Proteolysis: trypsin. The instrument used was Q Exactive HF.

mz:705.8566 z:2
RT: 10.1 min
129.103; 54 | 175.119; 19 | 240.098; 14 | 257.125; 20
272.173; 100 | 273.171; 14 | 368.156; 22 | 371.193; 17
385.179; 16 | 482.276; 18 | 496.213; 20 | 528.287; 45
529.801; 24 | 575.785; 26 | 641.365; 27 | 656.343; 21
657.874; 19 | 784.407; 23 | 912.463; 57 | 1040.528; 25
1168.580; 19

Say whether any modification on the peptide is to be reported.
None to report.

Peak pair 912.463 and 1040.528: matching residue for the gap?
A gap of 128.065 fits glutamine (Q), residue mass 128.059.

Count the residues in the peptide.
11 amino acid residues.

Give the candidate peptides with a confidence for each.
IEQQQQQQQPR (firm)

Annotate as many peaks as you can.
* 175.119 = y1+
* 272.173 = y2+
* 528.287 = y4+
* 656.343 = y5+
* 784.407 = y6+
* 912.463 = y7+
* 1040.528 = y8+
* 1168.580 = y9+
* 371.193 = b3+
* 257.125 = internal QQ

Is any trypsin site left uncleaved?
There are none.

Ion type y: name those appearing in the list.
y1, y2, y4, y5, y6, y7, y8 and y9.

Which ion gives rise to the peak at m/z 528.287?
The m/z 528.287 peak is y4+, meaning the last 4 residues (QQPR), charge 1+.